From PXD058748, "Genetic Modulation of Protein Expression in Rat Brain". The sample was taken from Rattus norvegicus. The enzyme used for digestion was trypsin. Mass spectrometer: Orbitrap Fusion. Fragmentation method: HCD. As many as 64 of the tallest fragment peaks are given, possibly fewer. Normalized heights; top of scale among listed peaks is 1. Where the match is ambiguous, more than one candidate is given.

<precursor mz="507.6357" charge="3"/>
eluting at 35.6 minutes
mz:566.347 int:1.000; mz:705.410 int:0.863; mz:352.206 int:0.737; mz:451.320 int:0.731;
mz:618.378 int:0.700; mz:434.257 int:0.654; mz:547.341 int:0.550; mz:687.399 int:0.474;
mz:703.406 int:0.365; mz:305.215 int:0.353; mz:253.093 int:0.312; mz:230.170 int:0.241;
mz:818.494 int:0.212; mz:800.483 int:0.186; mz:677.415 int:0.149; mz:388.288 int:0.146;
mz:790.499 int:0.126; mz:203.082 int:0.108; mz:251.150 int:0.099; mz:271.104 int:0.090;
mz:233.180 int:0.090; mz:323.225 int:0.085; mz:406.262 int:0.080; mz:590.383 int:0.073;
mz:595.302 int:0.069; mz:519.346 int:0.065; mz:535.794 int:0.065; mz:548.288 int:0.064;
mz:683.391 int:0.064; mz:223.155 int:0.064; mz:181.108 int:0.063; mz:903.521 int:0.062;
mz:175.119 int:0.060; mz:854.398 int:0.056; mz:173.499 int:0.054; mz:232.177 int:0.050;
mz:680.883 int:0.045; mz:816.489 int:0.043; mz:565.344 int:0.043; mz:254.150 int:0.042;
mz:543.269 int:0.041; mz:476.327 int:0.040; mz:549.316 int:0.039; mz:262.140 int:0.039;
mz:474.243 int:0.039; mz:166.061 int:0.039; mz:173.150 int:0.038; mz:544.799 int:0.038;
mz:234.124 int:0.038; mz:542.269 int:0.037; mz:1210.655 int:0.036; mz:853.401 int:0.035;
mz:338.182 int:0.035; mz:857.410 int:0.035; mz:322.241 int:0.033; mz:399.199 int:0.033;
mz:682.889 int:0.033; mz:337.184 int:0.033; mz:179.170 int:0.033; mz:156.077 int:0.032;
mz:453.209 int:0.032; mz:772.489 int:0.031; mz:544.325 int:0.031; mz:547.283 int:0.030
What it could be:
1. [TMTpro]-ELASLHDK[TMTpro] | firm, 99%
Calculated monoisotopic mass: 1519.8855 Da
Error: -0.2 ppm
Share of listed intensity explained: 80%
Precursor neutral mass: 1519.885 Da
Order not fixed by the main ion series: none
Identified fragments: 566.347 [y2] | 705.410 [b4] | 352.206 [y3(2+)] | 451.320 [y1] | 618.378 [b3] | 434.257 [b1] | 547.341 [b2] | 687.399 [b4-18] | 703.406 [y3] | 305.215 [whole tag] | 253.093 [int HD] | 818.494 [b5] | 800.483 [b5-18] | 677.415 [a4] | 790.499 [a5] | 251.150 [int LH] | 406.262 [a1] | 590.383 [a3] | 519.346 [a2] | 535.794 [b7(2+)] | 223.155 [int LH-28] | 903.521 [y5] | 816.489 [y4] | 549.316 [y2-17] | 338.182 [int SLH] | 453.209 [int SLHD] | 544.325 [y7(2+)]